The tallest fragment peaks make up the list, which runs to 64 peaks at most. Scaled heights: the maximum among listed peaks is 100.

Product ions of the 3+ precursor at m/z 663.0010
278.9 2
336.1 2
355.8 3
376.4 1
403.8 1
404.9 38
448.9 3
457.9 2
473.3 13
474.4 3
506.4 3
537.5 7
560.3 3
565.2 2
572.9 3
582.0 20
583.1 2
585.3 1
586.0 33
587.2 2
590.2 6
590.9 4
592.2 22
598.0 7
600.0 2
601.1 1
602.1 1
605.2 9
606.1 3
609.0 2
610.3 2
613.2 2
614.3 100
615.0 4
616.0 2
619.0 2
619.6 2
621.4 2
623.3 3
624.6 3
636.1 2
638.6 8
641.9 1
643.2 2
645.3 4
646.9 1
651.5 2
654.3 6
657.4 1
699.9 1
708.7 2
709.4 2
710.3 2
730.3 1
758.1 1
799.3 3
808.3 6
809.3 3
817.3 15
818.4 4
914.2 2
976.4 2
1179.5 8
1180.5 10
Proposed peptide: [TMT6plex]-QEAGDSPPPAPGT[Phospho]PK[TMT6plex]
Confidence: 0.99
Theoretical neutral mass: 1985.9865 Da | Matched intensity: 37% | Source protein: Transcription initiation factor TFIID subunit 6 (TAF6, P49848) | Neutral mass: 1985.981 Da | Order taken from the database: Q1-S6, P9-A10, P11-G12, P14-K15
Peaks accounted for:
y5-98(2+) 355.8
y5(2+) 404.9
y2 473.3
y2 isotope 474.4
b8(2+) 506.4
y9(2+) 586.0
b10(2+) 590.2
y4-98 613.2
y3 654.3
b13-98(2+) 708.7
y5-98 710.3
b6-18 799.3
y5 808.3
y5 isotope 809.3
b6 817.3
b6 isotope 818.4
y7 976.4
b10 1179.5

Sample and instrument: Derived from Homo sapiens. Recorded for this sample: strain: HEK293T; material: cells; extract: phosphopeptide enrichment (Fe-NTA); fraction: 4. Cleaved with trypsin. Instrument and fragmentation method: Orbitrap Fusion Lumos, CID. Fragment m/z values are accurate only to about 0.5.